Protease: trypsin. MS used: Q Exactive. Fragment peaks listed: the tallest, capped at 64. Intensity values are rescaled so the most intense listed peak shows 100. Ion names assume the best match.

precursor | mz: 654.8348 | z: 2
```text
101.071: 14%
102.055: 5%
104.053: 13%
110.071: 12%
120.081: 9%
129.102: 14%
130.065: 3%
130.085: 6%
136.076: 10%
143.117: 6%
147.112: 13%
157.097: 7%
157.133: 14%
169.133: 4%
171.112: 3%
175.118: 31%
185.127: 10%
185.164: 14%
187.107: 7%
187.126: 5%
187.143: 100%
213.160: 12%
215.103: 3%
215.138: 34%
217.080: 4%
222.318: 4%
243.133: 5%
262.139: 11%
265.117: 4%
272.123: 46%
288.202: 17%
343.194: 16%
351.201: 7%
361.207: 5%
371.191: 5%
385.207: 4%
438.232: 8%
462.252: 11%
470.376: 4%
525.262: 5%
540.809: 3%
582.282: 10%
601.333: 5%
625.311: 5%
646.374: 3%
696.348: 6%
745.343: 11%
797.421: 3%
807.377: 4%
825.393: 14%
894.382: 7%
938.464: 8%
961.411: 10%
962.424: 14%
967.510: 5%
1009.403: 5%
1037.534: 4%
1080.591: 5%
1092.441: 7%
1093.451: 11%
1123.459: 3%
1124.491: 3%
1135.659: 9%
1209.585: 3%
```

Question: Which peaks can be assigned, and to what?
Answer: {"y1+ +K": 147.112, "y2+ +D": 262.139, "y3+ +V": 361.207, "y4+ +T": 462.252, "y5+ +Y": 625.311, "y6+ +A": 696.348, "y7+ +E": 825.393, "y8+ +I": 938.464, "y9+ +V": 1037.534, "y11+ +GD": 1209.585, "b2+ +VG": 157.097, "b3+ +D": 272.123, "b4+ +V": 371.191, "y1-NH3+": 130.085, "y3-H2O+": 343.194, "y7-H2O+": 807.377, "a2+": 129.102, "int. GDVI": 385.207, "Imm-E": 102.055, "Imm-Y": 136.076}

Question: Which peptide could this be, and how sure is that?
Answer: VGDVIEAYTVDK [99%]
Probable co-eluting peptide: TLMSEYGSSGFK (2+, m/z 653.80): b2+ 215.138, y3+ 351.201, y4+ 438.232, y5+ 525.262, y6+ 582.282, y7+ 745.343